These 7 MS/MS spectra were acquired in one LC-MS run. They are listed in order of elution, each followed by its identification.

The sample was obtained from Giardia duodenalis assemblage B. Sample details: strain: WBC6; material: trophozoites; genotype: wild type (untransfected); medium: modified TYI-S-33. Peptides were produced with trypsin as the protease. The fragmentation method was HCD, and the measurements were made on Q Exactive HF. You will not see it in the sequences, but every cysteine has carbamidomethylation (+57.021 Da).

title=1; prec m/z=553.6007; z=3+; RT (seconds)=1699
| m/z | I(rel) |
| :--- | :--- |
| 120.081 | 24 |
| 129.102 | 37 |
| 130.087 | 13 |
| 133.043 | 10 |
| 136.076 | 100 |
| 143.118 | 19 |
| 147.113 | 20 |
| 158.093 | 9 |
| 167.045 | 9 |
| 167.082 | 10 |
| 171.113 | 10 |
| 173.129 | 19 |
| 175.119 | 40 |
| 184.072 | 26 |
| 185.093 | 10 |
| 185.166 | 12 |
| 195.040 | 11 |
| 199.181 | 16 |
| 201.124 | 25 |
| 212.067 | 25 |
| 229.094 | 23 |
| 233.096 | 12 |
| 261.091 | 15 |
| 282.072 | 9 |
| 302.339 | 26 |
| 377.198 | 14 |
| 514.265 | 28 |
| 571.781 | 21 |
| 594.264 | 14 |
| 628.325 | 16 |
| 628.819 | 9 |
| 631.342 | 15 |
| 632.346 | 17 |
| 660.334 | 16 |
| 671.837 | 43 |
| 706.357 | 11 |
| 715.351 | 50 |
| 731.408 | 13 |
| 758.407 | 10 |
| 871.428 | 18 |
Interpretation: NNSSLDRPNPWMAR as its M+1 isotope, 0.99
Modifications: none
Calculated mass: 1656.7791 Da
Explained intensity: 38%
Ion assignments:
y1-NH3 158.093
y1 175.119
b2-NH3 212.067
b2 229.094
y3 377.198
y8++ 514.265
y9++ 571.781
y10++ 628.325
y5 660.334
y11++ 671.837
y12-H2O++ 706.357
y12++ 715.351
y7 871.428

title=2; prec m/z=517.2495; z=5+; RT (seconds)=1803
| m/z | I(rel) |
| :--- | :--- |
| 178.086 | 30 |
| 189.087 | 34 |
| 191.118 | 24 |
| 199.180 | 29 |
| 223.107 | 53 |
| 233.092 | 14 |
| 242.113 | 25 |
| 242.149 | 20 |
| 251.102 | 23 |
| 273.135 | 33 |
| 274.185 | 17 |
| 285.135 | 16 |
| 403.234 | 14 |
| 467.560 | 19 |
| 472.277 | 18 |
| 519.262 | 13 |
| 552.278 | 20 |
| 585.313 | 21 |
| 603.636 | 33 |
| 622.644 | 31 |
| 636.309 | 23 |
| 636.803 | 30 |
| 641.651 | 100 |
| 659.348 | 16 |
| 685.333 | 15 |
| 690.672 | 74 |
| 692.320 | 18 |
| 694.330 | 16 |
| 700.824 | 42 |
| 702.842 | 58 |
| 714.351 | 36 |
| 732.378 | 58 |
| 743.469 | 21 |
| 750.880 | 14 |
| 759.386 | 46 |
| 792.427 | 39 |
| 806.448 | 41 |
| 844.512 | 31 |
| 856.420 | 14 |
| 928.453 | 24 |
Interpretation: YSSTAFGGPGHISEFCARPERPR as its M+3 isotope, 0.90
Modifications: only the fixed ones
Calculated mass: 2578.2135 Da
Explained intensity: 46%
Protein match: Protein 21.1 (QR46_1710, A0A132NW15)
Ion assignments:
int. ST 189.087
a2 223.107
b2-H2O 233.092
b2 251.102
y13+++ 552.278
y15+++ 603.636
y16+++ 622.644
y17+++ 641.651
y18+++ 690.672
y11-NH3++ 694.330
y11++ 702.842
y19+++ 714.351
y12++ 759.386
y14++ 856.420

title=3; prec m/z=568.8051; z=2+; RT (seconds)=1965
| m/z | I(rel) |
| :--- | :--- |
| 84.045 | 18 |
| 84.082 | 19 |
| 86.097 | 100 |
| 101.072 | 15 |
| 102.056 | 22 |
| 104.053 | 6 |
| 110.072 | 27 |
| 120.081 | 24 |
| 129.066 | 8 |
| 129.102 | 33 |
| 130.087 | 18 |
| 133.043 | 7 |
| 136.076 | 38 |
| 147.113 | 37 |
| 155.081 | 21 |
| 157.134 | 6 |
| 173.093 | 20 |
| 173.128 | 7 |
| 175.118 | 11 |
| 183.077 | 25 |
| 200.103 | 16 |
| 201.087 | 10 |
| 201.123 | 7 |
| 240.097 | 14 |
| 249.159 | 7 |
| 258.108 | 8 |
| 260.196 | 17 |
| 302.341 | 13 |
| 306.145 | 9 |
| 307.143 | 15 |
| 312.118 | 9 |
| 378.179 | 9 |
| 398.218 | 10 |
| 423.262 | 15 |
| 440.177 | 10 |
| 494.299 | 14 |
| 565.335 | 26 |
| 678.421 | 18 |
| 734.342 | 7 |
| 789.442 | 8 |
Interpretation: EAEQLAAYIK as its M+1 isotope, 0.99
Modifications: none
Calculated mass: 1134.5921 Da
Explained intensity: 71%
Protein match: Cilia- and flagella-associated protein 45 (QR46_4543, A0A132NNA4)
Ion assignments:
immonium E-H2O 84.045
immonium K-NH3 84.082
immonium L/I 86.097
immonium Q 101.072
a1 102.056
y1-H2O 129.102
y1-NH3 130.087
immonium Y 136.076
y1 147.113
a2 173.093
b2-H2O 183.077
b2 201.087
int. EQ-H2O 240.097
int. EQ 258.108
y2 260.196
int. AAY 306.145
b3-H2O 312.118
y3 423.262
b4-H2O 440.177
y4 494.299
y5 565.335
y6 678.421
y7-NH3 789.442

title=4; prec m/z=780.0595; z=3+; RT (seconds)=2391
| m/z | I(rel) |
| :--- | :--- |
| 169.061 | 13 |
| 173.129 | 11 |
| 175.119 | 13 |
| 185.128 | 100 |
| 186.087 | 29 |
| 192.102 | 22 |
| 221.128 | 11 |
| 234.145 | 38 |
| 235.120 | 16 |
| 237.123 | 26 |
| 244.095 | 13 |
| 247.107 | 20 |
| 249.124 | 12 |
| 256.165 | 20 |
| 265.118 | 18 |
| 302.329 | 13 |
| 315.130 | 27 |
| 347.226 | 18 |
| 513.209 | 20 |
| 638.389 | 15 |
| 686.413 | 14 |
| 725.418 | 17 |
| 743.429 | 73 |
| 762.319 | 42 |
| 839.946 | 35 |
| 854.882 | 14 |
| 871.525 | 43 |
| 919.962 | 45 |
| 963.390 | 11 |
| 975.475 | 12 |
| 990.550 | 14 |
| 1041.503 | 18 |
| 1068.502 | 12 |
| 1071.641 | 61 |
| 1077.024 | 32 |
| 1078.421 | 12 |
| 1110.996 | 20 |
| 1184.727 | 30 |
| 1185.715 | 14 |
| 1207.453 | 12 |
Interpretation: AIANECGCNYISIKGPELLSK as its M+1 isotope, 0.99
Modifications: only the fixed ones
Calculated mass: 2336.1505 Da
Explained intensity: 64%
Ion assignments:
b2 185.128
int. AN 186.087
y2 234.145
int. NE 244.095
b3 256.165
int. ANE 315.130
y3 347.226
y6 686.413
y7-H2O 725.418
y7 743.429
y15++ 839.946
y8 871.525
y16++ 919.962
y17-H2O++ 975.475
y18++ 1041.503
y19-NH3++ 1068.502
y10 1071.641
y19++ 1077.024
y11 1184.727

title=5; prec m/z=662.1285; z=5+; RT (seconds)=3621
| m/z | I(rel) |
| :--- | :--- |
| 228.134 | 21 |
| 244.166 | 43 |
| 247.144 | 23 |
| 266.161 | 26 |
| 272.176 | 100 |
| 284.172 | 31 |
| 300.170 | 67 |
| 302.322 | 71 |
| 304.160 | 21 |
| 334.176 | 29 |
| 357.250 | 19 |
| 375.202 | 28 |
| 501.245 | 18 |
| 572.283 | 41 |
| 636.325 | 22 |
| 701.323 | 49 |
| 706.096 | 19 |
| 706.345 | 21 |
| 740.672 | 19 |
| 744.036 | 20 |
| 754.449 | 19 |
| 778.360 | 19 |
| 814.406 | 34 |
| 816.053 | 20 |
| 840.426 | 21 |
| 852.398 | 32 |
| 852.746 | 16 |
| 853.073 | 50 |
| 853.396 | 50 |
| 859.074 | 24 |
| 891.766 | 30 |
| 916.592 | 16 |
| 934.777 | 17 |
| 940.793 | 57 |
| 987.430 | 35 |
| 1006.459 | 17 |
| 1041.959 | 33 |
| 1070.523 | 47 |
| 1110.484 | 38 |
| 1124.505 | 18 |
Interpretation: IWSVFVQLLHALNYCHSIHSEDESGVHK as its M+1 isotope, 0.85; or something unlisted, 0.15
Modifications: only the fixed ones
Calculated mass: 3304.6088 Da
Explained intensity: 44%
Protein match: non-specific serine/threonine protein kinase (QR46_3720, A0A132NQK2)
Ion assignments:
y2-H2O 266.161
a2 272.176
y2 284.172
b2 300.170
int. SVF 334.176
int. FVQ 375.202
y19+++ 740.672
y20+++ 778.360
y21+++ 816.053
y23+++ 891.766
y24+++ 940.793
y9 987.430
y17++ 1006.459
y18++ 1041.959
y19++ 1110.484
y10 1124.505

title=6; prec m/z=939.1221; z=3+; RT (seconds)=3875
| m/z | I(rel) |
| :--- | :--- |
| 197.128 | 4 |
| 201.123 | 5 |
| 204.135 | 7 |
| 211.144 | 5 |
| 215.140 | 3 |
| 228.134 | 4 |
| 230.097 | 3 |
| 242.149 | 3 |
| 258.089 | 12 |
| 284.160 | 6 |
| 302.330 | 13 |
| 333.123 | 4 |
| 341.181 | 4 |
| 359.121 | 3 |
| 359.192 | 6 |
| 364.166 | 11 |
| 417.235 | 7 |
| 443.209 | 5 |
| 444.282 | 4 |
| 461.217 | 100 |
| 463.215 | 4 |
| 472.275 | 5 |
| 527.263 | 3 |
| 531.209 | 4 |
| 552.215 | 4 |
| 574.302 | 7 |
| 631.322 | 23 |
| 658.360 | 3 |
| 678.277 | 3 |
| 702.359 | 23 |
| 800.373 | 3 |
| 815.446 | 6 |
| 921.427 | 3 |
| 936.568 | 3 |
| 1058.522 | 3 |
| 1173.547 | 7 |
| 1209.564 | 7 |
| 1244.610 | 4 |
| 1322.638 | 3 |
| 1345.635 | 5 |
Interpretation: ISTVAWCYVELFTADDQLAGLPCGK as its M+1 isotope, 0.99
Modifications: only the fixed ones
Calculated mass: 2813.3404 Da
Explained intensity: 83%
Ion assignments:
b2 201.123
y2 204.135
int. LP 211.144
int. PC-CO 230.097
int. QL 242.149
int. PC 258.089
b3-H2O 284.160
int. DDQ 359.121
int. STVA 359.192
y3 364.166
y4-H2O 443.209
a5 444.282
y4 461.217
b5 472.275
int. CYVE 552.215
y5 574.302
y6 631.322
b6 658.360
y7 702.359
b7-H2O 800.373
y8 815.446
y10 1058.522
y11 1173.547
b10 1209.564
y12 1244.610
b11 1322.638
y13 1345.635

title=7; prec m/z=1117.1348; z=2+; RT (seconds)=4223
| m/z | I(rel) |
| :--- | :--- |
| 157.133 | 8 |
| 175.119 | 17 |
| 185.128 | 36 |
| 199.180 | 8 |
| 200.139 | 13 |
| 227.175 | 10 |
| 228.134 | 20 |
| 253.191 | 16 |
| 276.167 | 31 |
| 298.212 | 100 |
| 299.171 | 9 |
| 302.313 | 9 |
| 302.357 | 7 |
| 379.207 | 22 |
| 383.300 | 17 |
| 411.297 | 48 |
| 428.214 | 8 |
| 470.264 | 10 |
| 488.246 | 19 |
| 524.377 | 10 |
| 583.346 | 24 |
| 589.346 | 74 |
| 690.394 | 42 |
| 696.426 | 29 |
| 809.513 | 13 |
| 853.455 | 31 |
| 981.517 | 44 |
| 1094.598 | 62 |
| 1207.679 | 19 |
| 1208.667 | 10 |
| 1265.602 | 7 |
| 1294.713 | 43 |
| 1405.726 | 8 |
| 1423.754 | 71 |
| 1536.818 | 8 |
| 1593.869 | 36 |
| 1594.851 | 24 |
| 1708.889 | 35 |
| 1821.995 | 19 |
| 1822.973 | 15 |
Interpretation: ALIILDGIESIIQYTPIGFR as its M+1 isotope, 0.99
Modifications: none
Calculated mass: 2231.2566 Da
Explained intensity: 75%
Protein match: Vesicle-fusing ATPase (QR46_3693, A0A132NRH6)
Ion assignments:
a2 157.133
y1 175.119
b2 185.128
int. LI-CO 199.180
int. LI 227.175
b3 298.212
y3 379.207
a4 383.300
b4 411.297
b5 524.377
y5 589.346
y6 690.394
b7 696.426
b8 809.513
y7 853.455
y8 981.517
y9 1094.598
y10 1207.679
y11 1294.713
y12 1423.754
y14 1593.869
y15 1708.889